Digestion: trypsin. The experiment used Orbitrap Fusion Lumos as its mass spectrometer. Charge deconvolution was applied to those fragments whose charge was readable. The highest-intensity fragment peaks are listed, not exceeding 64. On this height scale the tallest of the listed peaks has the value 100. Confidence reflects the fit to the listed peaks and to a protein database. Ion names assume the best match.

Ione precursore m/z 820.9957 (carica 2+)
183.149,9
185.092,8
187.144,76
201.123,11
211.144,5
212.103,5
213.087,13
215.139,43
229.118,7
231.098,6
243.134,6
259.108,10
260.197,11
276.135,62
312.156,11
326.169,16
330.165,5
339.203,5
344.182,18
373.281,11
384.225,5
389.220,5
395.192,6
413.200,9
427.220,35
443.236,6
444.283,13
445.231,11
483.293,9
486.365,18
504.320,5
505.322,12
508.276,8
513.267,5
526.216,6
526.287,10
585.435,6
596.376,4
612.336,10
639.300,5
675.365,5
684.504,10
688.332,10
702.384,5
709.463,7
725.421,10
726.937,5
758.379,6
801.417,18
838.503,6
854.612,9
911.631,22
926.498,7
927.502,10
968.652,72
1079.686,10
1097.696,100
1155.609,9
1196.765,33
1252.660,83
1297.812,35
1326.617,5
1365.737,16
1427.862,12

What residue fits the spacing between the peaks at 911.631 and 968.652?
gap=57.021; residue=glycine (G); residue mass=57.021

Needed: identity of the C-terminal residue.
The residue is lysine (K).

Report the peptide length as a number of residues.
16 amino acid residues.

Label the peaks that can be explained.
260.197 -> y2, 373.281 -> y3, 486.365 -> y4, 585.435 -> y5, 684.504 -> y6, 854.612 -> y8, 911.631 -> y9, 968.652 -> y10, 1097.696 -> y11, 1196.765 -> y12, 1297.812 -> y13, 215.139 -> b2, 344.182 -> b3, 445.231 -> b4, 1079.686 -> y11-H2O, 326.169 -> b3-H2O, 427.220 -> b4-H2O, 526.287 -> b5-H2O, 187.144 -> a2, 201.123 -> internal-TV, 213.087 -> internal-ET-H2O, 229.118 -> internal-VE, 231.098 -> internal-ET, 243.134 -> internal-IE, 312.156 -> internal-ETV-H2O, 330.165 -> internal-ETV

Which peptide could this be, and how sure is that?
TIETVEGGGIVVILLK [99%]

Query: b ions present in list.
b2, b3 and b4.

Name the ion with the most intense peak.
The peak at m/z 1097.696 comes from y11, that is, the last 11 residues (EGGGIVVILLK), charge 1+.

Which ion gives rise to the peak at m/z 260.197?
Identity of m/z 260.197: y2 - the last 2 residues (LK), charge 1+.